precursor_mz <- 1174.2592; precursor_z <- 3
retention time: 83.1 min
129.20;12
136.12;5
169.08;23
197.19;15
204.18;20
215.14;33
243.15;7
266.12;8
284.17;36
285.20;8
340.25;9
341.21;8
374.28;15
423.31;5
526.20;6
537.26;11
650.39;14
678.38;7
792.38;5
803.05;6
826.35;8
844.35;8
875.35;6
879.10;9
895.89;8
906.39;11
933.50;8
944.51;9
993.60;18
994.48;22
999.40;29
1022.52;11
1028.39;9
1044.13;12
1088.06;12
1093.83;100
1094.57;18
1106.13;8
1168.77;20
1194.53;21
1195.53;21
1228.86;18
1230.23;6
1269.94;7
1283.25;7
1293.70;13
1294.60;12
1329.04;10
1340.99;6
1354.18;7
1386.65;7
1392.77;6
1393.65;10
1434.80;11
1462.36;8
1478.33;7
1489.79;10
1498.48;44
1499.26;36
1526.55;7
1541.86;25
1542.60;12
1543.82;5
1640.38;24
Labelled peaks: {"y2": 204.18, "y4": 374.28, "y5": 537.26, "y6": 650.39, "y9": 994.48, "y11": 1194.53, "y12": 1293.70, "y13": 1392.77, "y22++": 1228.86, "y24++": 1329.04, "y27++": 1498.48, "y28++": 1541.86, "y28+++": 1028.39, "y30+++": 1093.83, "b2": 243.15, "b3": 340.25, "b5": 526.20, "y1-H2O": 129.20, "a2": 215.14, "b18++ or y27+++": 999.40, "immonium Y": 136.12, "y12 iso1": 1294.60}
Proposed peptide: Q[Deamidated]LPVSPQNTVSVRCDEDKMVVTVQTDLYGIGK (prob. 0.90)
Modifications: deamidation on Q1 | Formula: C151H250N40O52S2 | Theoretical neutral mass: 3519.7589 Da | Explained intensity: 48% | Cleavages seen: 14 of 31 | Neutral mass: 3519.756 Da | Order not shown by the fragments: Q1-L2, P6-N8, T9-V10, S11-M19, T22-V23, Q24-D26, G29-I30, G31-K32

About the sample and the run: Material from Xenopus laevis was analysed. Sample conditions: material: egg extract; extract: biotinylated H3.3 N-terminal tail peptide pull-down, streptavidin beads. The digest was prepared with trypsin. Precursors were fragmented using HCD; instrument: Orbitrap Fusion. Fragment masses are of low resolution, good to about 0.5 m/z.